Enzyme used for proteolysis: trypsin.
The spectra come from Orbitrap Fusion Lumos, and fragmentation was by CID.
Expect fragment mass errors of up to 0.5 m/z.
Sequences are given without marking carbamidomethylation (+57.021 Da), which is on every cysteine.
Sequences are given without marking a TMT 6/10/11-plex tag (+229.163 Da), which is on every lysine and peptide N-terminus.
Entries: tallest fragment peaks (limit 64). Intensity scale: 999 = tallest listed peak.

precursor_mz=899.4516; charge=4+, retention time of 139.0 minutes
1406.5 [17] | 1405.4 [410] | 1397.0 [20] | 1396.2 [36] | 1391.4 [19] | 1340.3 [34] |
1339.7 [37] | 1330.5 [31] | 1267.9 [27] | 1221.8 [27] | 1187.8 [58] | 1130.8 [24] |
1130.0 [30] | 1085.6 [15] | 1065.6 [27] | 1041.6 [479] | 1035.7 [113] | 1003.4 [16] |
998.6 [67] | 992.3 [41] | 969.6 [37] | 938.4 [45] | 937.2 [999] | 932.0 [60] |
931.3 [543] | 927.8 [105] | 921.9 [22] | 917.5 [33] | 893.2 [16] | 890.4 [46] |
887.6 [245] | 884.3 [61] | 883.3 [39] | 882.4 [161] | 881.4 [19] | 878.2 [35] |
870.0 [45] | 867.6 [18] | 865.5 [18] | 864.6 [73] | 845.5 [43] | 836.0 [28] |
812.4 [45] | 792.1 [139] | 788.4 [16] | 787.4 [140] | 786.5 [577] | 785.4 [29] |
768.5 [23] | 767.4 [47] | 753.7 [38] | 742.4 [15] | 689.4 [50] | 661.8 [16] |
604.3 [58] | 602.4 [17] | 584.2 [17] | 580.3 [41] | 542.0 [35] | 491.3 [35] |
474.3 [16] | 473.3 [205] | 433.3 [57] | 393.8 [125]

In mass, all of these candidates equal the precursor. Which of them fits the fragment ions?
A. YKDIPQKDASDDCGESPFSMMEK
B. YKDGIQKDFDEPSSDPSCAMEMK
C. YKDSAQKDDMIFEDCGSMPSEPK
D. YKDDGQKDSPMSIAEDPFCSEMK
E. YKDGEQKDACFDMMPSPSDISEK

C, i.e. YKDSAQKDDMIFEDCGSMPSEPK. b and y ions matched to peaks: 7 for A, 6 for B, 31 for C, 6 for D and 5 for E.

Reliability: 99%
Labelled peaks: 393.8 y5^2+, 433.3 b3^2+, 473.3 y2, 474.3 y2 iso1, 602.4 y3, 689.4 y4, 786.5 y5, 787.4 y5 iso1, 792.1 b14^3+, 870.0 b9^2+, 887.6 b17-H2O^3+, 917.5 y6, 931.3 b18-H2O^3+, 937.2 b18^3+, 992.3 b11^2+, 1035.7 y16-NH3^2+ or b21-H2O^3+, 1041.6 b21^3+, 1065.6 b12^2+, 1130.0 b13^2+, 1187.8 b14^2+, 1339.7 b17^2+, 1405.4 b18^2+